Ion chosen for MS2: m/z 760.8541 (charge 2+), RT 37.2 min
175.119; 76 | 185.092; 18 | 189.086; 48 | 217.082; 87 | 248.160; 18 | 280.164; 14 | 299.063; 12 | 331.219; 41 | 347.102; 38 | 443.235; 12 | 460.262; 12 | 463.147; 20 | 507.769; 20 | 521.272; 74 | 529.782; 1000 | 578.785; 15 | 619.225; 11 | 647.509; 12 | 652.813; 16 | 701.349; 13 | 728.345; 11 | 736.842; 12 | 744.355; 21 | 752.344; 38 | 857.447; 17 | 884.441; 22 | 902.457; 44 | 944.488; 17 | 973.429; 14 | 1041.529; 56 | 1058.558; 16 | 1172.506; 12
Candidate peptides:
- SEMDPSITAEERR (90%)
Modifications: none
Monoisotopic mass: 1519.6937 Da
Share of listed intensity explained: 85%
Backbone bonds with an ion: 5 of 12
Protein: Complement C5 isoform X1 (c5, A0A1S3PRG9)
Observed mass: 1519.694 Da
Stretches of unproven order: S1-E2, M3-D4, P5-E10
Explained peaks:
y1 +R	175.12
y2 +R	331.22
y3 +E	460.26
y9	1058.56
y9^2+	529.78
y11^2+ +MD	652.81
b2 +SE	217.08
b4 +MD	463.15
y3-NH3	443.24
y6-NH3	744.36
y7-NH3	857.45
y9-NH3	1041.53
y9-NH3^2+	521.27
y10-NH3^2+	578.79
a2	189.09
precursor-NH3^2+	752.34
int(PS)	185.09

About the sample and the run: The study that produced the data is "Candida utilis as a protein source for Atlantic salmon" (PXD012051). Sample: Salmo salar. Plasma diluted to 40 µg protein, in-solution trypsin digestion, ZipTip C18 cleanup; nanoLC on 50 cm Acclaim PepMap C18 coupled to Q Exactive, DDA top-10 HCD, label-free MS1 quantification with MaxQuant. Experimental condition: material: blood plasma. For digestion, trypsin was used. Spectrometer: Q Exactive.